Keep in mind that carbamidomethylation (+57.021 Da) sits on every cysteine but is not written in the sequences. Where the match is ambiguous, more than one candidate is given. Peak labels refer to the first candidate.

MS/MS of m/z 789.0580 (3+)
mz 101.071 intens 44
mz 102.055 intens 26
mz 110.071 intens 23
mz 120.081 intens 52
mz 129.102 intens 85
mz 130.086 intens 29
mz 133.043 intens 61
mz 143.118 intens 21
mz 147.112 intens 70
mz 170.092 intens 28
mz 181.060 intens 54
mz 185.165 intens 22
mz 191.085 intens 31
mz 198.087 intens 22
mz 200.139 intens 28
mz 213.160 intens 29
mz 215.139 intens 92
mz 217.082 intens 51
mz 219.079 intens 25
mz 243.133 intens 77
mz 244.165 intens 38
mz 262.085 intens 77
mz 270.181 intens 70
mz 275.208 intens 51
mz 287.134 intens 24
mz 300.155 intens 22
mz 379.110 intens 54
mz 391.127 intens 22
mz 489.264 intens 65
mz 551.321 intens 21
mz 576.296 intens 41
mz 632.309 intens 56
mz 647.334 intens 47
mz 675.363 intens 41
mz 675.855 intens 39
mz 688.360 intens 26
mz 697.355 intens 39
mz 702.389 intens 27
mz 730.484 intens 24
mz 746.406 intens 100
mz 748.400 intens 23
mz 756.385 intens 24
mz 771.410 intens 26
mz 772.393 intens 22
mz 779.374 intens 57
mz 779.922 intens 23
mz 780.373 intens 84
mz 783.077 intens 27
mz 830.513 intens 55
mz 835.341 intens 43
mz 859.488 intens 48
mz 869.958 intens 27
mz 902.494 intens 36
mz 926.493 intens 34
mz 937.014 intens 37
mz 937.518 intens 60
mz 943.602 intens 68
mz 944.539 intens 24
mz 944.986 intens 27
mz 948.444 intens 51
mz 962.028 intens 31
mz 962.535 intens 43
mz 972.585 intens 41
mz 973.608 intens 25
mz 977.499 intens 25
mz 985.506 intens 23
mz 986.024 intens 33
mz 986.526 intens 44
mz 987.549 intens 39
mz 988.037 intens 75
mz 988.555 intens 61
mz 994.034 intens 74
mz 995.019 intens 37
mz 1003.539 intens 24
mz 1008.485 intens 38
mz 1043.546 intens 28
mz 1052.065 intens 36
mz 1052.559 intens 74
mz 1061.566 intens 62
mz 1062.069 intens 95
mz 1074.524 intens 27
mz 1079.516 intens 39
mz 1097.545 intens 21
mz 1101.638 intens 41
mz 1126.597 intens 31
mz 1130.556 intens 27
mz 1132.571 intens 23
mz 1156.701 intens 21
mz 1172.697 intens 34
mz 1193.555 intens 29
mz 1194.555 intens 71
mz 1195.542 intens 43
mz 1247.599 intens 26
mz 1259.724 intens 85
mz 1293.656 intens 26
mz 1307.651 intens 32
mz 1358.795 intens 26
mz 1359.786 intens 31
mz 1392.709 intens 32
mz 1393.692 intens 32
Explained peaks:
147.112  y1
275.208  y2
730.484  y6
1101.638  y9
551.321  y9(2+)
1172.697  y10
1259.724  y11
1358.795  y12
937.518  y17(2+)
988.037  y18(2+)
1052.559  y19(2+)
262.085  b2
391.127  b3
129.102  y1-H2O
130.086  y1-NH3
1043.546  y19-H2O(2+)
198.087  b2-CH4SO
101.071  imm. Q
102.055  imm. E
Call: NM[Oxidation]ETGEQ[Deamidated]SLVSAEELIQTLKK (prob. 0.50); NM[Oxidation]ETGEQSLVSAEELIQTLKK isolated at M+1 (prob. 0.30)
From protein: Histidine--tRNA ligase (hisS, A0A6N2VE59)
Species: Bacteroides intestinalis
Measured neutral mass: 2364.152 Da

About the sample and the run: Cleaved with trypsin. Precursors were fragmented using HCD; instrument: Orbitrap Exploris 480.